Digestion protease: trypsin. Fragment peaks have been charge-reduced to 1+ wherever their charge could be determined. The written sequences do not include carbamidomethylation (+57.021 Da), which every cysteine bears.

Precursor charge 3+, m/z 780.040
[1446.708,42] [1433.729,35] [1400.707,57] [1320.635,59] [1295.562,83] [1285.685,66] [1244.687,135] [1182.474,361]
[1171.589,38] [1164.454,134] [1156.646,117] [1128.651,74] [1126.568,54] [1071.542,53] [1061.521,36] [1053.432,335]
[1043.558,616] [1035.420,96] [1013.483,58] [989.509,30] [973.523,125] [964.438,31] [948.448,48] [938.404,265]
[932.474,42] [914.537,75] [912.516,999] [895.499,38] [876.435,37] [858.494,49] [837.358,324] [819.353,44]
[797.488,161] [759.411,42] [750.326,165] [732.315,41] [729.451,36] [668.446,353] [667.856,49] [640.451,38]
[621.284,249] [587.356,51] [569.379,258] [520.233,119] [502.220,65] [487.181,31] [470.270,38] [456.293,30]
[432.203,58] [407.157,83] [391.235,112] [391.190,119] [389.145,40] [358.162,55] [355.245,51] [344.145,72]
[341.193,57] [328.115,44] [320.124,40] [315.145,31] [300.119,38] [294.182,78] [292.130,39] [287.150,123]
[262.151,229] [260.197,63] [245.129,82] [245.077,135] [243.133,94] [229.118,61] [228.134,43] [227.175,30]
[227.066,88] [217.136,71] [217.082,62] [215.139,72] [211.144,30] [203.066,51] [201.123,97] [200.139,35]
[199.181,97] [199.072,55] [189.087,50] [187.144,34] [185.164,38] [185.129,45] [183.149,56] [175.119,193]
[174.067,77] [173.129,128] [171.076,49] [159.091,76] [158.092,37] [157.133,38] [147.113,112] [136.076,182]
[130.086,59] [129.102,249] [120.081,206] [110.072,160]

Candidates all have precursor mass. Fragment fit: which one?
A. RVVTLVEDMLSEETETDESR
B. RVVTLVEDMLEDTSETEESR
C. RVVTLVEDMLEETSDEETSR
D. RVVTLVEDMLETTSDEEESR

Chosen: B (RVVTLVEDMLEDTSETEESR).

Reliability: almost certain
Fragment ions:
mz,ion
912.516,b8
1043.558,b9
1182.474,y10
668.446,b6
1053.432,y9
837.358,y7
938.404,y8
569.379,b5
621.284,y5
262.151,y2
120.081,b2-NH3^2
175.119,y1
750.326,y6
797.488,b7
245.077,internal ED
1164.454,y10-H2O
173.129,internal VT-CO
520.233,y4
391.190,y3
1156.646,b10
201.123,internal VT
1035.420,y9-H2O
243.133,internal LE
227.066,internal ED-H2O
1295.562,y11
1128.651,a10
215.139,internal TL
344.145,internal VED
1285.685,b11
502.220,y4-H2O
217.082,internal DT
229.118,internal VE
1400.707,b12
199.072,internal DT-H2O
358.162,internal LED
355.245,b3
189.087,internal TS
171.076,internal TS-H2O
819.353,y7-H2O
732.315,y6-H2O
640.451,a6
158.092,y1-NH3
187.144,internal TL-CO
456.293,b4